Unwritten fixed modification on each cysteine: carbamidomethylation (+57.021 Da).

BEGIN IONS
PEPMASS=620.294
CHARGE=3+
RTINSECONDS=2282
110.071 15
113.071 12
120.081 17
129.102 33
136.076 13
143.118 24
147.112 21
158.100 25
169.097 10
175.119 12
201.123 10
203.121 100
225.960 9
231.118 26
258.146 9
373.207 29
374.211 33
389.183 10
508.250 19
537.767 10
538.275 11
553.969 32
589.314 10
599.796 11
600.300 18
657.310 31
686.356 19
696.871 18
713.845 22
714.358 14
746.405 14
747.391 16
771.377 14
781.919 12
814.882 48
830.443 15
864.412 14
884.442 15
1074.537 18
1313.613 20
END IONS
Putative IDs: {"MVSDIN(deam)GAWHTLEGAEK": 0.99}
PTMs: deamidation on N6 | Calculated mass: 1857.8567 Da | Bonds covered: 9 of 16 | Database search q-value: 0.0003 | Measured neutral mass: 1857.860 Da
Assigned peaks: 110.071 -> H immonium, 129.102 -> y1-H2O, 147.112 -> y1, 203.121 -> a2, 231.118 -> b2, 258.146 -> y2-H2O, 538.275 -> internal-WHTL, 599.796 -> y11 2+, 657.310 -> y12 2+, 713.845 -> y13 2+, 747.391 -> y7, 771.377 -> y14 2+, 814.882 -> y15 2+, 864.412 -> y16 2+, 884.442 -> y8, 1313.613 -> y12

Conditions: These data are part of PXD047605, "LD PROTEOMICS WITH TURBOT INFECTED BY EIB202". Organism: Scophthalmus maximus. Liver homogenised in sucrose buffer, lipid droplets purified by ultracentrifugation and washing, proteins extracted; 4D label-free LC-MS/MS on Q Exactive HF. Sample conditions: material: liver lipid droplets; time: 48 hours post-injection; treatment: PBS injection (control). Peptides were produced with trypsin as the protease. MS/MS on Q Exactive HF, fragmentation by HCD.